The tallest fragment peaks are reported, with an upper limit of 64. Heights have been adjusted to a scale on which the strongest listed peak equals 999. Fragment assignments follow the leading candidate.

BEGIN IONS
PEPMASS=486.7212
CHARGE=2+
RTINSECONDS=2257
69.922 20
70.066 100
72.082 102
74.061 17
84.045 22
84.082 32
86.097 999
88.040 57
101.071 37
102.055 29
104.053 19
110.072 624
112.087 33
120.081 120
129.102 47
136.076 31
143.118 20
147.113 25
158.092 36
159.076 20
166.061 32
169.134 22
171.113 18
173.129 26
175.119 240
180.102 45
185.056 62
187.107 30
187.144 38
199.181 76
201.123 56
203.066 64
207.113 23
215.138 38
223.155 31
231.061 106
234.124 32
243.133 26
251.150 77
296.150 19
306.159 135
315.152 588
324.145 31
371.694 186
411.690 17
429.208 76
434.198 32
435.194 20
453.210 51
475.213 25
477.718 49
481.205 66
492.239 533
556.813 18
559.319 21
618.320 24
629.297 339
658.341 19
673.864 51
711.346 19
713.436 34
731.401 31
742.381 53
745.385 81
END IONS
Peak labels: [(86.097, "immonium L/I"), (88.040, "a1"), (104.053, "immonium M"), (110.072, "immonium H"), (112.087, "immonium R-NH3"), (158.092, "y1-NH3"), (175.119, "y1"), (203.066, "a2"), (223.155, "internal LH-CO"), (231.061, "b2"), (251.150, "internal LH"), (296.150, "internal HW-CO"), (306.159, "y2"), (315.152, "y4(2+)"), (324.145, "internal HW"), (371.694, "y5(2+)"), (429.208, "y6(2+)"), (453.210, "a4"), (475.213, "y3-NH3"), (477.718, "parent-H2O(2+)"), (481.205, "b4"), (492.239, "y3"), (629.297, "y4"), (742.381, "y5")]
Best candidate: DDLHWMR (99%)
Mods: none; Chemical formula: C42H61N13O12S; Monoisotopic mass: 971.4283 Da; Precursor error: -0.5 ppm; Bonds covered: 6 of 6; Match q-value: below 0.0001; Taxon: Paracoccus denitrificans

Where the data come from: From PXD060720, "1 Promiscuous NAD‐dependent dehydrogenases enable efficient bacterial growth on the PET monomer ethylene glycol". Taxon: Paracoccus denitrificans SD1. Sample conditions: material: cells. The proteins underwent trypsin digestion. Fragment spectra were generated by HCD and measured on Orbitrap Exploris 480.